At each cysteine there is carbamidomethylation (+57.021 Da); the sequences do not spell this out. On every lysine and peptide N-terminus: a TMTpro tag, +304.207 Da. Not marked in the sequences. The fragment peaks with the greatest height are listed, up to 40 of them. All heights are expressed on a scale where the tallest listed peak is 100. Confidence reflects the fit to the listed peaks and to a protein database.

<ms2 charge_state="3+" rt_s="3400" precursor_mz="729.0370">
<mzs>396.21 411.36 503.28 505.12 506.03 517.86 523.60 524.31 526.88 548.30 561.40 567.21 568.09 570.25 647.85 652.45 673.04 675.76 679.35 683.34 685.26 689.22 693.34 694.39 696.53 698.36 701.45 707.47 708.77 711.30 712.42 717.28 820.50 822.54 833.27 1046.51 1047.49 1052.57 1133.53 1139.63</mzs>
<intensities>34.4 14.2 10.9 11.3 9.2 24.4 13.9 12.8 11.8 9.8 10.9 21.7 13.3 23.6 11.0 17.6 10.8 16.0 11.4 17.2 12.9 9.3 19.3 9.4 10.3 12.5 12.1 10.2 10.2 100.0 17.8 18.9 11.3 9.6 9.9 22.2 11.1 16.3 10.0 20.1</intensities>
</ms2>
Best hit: EFLQTESPESTELQSR [strong]
Chemical formula: C87[13C]7H150N22[15N]2O35
Error: +0.9 ppm
From protein: Nesprin-2 (SYNE2, Q8WXH0)
Position in protein: 6619-6634
Species: Homo sapiens
Residues the ladder does not order: E1-Q4, T5-E6, P8-E9, S10-E12, L13-R16
Explained peaks: 503.28 [y4], 567.21 [y10++], 683.34 [b9++], 820.50 [y7], 822.54 [b4], 1046.51 [y9], 1047.49 [y9 isotope], 1052.57 [b6], 1133.53 [y10], 1139.63 [b7]

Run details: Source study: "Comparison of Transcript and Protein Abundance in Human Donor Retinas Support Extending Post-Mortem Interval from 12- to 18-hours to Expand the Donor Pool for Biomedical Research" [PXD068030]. The sample was taken from Homo sapiens. Experimental condition: material: retina (macular punch inferior to fovea); mixed in multiplex: post-mortem interval 12 h and 18 h, 7 donors; fraction: high pH fraction 17% acetonitrile. The proteins underwent trypsin digestion. Note that the data were acquired on Orbitrap Eclipse with CID fragmentation. The fragment scans are low resolution (about ±0.5 m/z).